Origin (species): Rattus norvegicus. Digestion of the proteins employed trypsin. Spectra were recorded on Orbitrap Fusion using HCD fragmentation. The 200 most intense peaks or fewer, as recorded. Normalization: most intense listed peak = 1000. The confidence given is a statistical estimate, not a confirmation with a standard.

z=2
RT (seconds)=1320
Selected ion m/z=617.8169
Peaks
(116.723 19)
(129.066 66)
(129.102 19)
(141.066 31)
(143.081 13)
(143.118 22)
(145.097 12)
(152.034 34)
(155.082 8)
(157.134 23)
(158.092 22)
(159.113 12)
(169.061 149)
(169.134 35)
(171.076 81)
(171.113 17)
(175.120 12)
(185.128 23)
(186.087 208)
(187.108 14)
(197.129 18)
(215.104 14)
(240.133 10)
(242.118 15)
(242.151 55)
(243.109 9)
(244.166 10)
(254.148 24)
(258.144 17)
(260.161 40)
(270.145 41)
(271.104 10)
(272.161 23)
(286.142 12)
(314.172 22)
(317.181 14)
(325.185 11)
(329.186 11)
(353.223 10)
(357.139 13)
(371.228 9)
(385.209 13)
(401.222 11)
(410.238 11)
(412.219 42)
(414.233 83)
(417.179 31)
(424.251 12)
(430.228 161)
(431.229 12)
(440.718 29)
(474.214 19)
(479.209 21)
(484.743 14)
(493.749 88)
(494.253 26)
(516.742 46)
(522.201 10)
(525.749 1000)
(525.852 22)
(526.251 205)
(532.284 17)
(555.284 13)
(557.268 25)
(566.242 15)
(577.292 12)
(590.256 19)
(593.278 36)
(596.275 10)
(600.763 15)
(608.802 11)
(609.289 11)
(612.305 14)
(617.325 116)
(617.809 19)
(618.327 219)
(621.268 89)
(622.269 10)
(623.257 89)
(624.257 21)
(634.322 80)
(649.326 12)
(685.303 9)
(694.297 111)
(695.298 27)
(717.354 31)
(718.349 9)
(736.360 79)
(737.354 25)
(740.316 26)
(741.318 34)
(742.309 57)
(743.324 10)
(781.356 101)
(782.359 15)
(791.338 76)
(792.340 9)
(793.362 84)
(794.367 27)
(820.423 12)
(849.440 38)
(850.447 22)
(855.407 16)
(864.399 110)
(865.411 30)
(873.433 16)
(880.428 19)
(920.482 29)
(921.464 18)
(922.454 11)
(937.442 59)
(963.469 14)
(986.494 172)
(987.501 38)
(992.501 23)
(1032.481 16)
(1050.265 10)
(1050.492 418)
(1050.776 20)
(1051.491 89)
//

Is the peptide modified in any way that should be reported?
Modified: yes (carbamidomethylation on C12).

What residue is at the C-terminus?
It is arginine (R).

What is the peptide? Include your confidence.
* ALSVAVAGSGSC(cam)R, 0.99

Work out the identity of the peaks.
525.749 y11++ | 1050.492 y11 | 526.251 y11++ 13C | 694.297 y7 | 864.399 y9 | 623.257 y6 | 1051.491 y11 13C | 793.362 y8 | 129.066 AG internal | 242.151 AVA internal | 516.742 y11-H2O++ | 794.367 y8 13C | 695.298 y7 13C | 254.148 b3-H2O | 185.128 b2 | 157.134 a2 | 272.161 b3 | 143.118 VA-CO internal | 158.092 y1-NH3 | 624.257 y6 13C | 479.209 y4 | 258.144 SVA internal | 171.113 VA internal | 1032.481 y11-H2O | 566.242 y5 | 187.108 SV internal | 963.469 y10 | 424.251 b5-H2O | 159.113 SV-CO internal | 175.120 y1 | 608.802 parent-H2O++ | 244.166 a3 | 353.223 b4-H2O | 240.133 SVA-H2O internal | 371.228 b4

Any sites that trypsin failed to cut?
No.

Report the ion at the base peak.
Assignment for m/z 525.749: y11++, i.e. the last 11 residues (SVAVAGSGSCR), charge 2+.

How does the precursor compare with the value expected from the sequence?
theoretical_mz=617.8141; error=+4.6 ppm.